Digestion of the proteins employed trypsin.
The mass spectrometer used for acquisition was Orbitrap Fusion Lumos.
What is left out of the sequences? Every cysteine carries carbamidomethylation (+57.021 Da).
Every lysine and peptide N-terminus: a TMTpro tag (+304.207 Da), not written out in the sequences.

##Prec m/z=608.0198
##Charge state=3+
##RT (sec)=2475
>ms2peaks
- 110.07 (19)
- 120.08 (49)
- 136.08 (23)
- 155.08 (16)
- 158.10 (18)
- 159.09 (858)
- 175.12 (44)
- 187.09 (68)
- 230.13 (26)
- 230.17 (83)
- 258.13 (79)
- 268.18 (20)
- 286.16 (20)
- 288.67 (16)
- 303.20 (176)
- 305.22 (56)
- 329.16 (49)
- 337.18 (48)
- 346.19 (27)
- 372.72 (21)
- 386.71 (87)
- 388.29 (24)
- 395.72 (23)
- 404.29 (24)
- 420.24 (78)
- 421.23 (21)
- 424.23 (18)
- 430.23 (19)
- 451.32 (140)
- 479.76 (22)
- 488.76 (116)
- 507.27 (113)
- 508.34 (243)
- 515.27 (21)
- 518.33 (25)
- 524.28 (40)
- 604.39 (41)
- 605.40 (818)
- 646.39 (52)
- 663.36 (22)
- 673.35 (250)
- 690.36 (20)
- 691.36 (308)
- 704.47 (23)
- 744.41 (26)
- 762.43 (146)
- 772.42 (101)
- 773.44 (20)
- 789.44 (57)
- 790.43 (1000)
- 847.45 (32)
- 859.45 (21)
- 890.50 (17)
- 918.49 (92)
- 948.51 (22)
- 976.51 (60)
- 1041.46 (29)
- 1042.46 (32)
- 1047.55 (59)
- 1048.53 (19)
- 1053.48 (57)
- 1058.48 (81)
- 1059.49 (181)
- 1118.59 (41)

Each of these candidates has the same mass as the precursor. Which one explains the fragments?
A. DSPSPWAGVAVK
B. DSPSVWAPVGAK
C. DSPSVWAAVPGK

C, DSPSVWAAVPGK. The number of matched b and y ions is 4 for A, 7 for B and 12 for C.

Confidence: 99%
Explained peaks: 790.43 b5 | 159.09 imm W | 605.40 y3 | 691.36 b4 | 673.35 b4-H2O | 508.34 y2 | 303.20 y3++ | 762.43 a5 | 451.32 y1 | 507.27 b2 | 772.42 b5-H2O | 258.13 internal WA | 420.24 b1 | 976.51 b6 | 1047.55 b7 | 305.22 cleaved tag | 329.16 internal WAA | 1118.59 b8 | 230.13 internal WA-CO | 704.47 y4 | 663.36 a4 | 948.51 a6 | 286.16 internal VW | 155.08 internal PG